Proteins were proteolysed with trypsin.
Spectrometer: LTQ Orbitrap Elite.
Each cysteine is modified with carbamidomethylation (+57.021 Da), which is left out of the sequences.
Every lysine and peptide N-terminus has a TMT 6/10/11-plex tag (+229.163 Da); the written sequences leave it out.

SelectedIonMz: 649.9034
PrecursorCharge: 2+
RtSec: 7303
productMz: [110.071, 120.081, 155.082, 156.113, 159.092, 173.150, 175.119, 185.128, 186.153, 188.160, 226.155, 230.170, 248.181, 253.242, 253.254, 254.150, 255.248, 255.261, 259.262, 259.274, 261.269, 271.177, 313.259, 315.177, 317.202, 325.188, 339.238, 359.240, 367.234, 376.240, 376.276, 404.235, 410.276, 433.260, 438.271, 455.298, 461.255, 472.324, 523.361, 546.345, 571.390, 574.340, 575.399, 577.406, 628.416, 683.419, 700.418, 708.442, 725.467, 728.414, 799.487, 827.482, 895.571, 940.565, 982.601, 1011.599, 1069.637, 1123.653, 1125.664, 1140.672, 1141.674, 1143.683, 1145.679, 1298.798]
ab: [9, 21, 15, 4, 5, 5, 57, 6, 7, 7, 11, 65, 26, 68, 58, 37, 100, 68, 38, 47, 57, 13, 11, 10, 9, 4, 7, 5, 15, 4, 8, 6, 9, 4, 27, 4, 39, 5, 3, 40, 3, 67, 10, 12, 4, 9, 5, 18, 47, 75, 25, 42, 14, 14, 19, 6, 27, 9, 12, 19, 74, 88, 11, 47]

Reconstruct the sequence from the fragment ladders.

The precursor, m/z 649.9034 with charge state 2+, has neutral mass 1297.792 Da.

Here is the y series, read from the C-terminus and starting from water plus a proton (19.018):
y1 175.119: +156.101 = R
y3 359.240: +184.121 = a mass that would fit A + L/I
y4 472.324: +113.084 = L/I
y5 571.390: +99.066 = V
y6 628.416: +57.026 = G
y7 725.467: +97.051 = P
y9 895.571: +170.104 = a mass that would fit A + V, or G + L/I
y10 982.601: +87.030 = S
From the final y ion to the full peptide (MH+): 316.20 = S with the terminal +229.16

In the b series, reading runs from the N-terminus and begins at a proton (1.007):
b1 317.202: +316.195 = S with the terminal +229.16
b2 404.235: +87.033 = S
b3 461.255: +57.020 = G
b4 574.340: +113.085 = L/I
b6 728.414: +154.074 = a mass that would fit G + P
b7 827.482: +99.068 = V
b8 940.565: +113.083 = L/I
b9 1011.599: +71.034 = A
Step from the last b ion to MH+ less water: 269.19 = a mass that would fit L/I + R

From b 1011.599, y 175.119 and the neutral mass: 113.09 = L/I

Result: SSGLPGVLAIR, 1297.792 Da (calculated). The mass differences alone cannot distinguish L from I.

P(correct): 0.99
Identified fragments:
* 175.119 = y1
* 230.170 = cleaved tag
* 254.150 = int. PGV
* 271.177 = y2-NH3
* 317.202 = b1
* 325.188 = int. GLPG
* 359.240 = y3
* 367.234 = int. LPGV
* 376.240 = a2
* 404.235 = b2
* 433.260 = a3
* 438.271 = int. PGVLA
* 455.298 = y4-NH3
* 461.255 = b3
* 472.324 = y4
* 546.345 = a4
* 571.390 = y5
* 574.340 = b4
* 628.416 = y6
* 700.418 = a6
* 708.442 = y7-NH3
* 725.467 = y7
* 728.414 = b6
* 799.487 = a7
* 827.482 = b7
* 895.571 = y9
* 940.565 = b8
* 982.601 = y10
* 1011.599 = b9
* 1298.798 = precursor